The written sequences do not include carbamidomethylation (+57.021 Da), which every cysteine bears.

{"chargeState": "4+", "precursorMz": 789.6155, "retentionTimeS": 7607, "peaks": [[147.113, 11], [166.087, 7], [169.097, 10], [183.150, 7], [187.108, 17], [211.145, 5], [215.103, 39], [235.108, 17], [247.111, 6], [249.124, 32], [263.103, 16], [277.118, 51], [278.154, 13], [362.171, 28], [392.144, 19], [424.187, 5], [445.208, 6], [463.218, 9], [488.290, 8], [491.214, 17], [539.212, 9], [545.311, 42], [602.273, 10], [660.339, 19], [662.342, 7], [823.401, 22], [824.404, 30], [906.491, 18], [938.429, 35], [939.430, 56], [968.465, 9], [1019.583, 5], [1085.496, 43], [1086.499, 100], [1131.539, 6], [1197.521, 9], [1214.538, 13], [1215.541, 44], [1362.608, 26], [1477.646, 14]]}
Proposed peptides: {"PGWFNPQETAQVLDYDYYGAYGHQAHK": "60%", "other": "40%"}
Explained peaks: 147.113 y1; 602.273 b5; 823.401 y7-NH3; 938.429 b8-H2O; 968.465 y9; 1131.539 y10

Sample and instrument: The analysed material came from Rattus norvegicus. Experimental condition: strain: Sprague-Dawley; material: liver; treatment: none (standard diet alone); dose: 0 mg/kg body weight; medium: standard diet; time: 12 weeks. The digestion used trypsin. The instrument in this experiment was Q Exactive; ions were fragmented by HCD.